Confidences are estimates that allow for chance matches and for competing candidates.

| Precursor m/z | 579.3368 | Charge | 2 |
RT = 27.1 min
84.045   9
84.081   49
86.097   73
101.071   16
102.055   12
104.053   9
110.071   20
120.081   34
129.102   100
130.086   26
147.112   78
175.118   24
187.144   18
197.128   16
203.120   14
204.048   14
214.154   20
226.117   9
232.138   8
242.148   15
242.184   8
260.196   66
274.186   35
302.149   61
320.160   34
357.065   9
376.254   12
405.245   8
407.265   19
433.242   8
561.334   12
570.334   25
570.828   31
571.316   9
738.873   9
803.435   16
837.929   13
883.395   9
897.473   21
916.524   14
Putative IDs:
* QLLSQGRDLK - 0.99
Elemental formula: C49H88N16O16; Theoretical neutral mass: 1156.6564 Da; Share of listed intensity explained: 56%; Bond coverage: 5 of 9; Protein's organism: Homo sapiens; Measured neutral mass: 1156.659 Da; Residues the ladder does not order: Q1-L2, S4-Q5, G6-D8
Peak annotations:
imm. Q-NH3 84.045
imm. K-NH3 84.081
imm. L/I 86.097
a1 101.071
y1-H2O 129.102
y1-NH3 130.086
y1 147.112
a2 214.154
b2 242.148
y2-H2O 242.184
y2 260.196
b5 570.334
precursor-NH3++ 570.828
y5-NH3 571.316
y7 803.435
y8 916.524

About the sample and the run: Species: Homo sapiens. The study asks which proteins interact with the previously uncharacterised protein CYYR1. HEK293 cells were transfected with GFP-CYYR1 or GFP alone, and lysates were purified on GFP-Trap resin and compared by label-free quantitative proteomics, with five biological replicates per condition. The protease used was trypsin. Fragmentation was carried out by HCD, with Q Exactive HF-X as the instrument.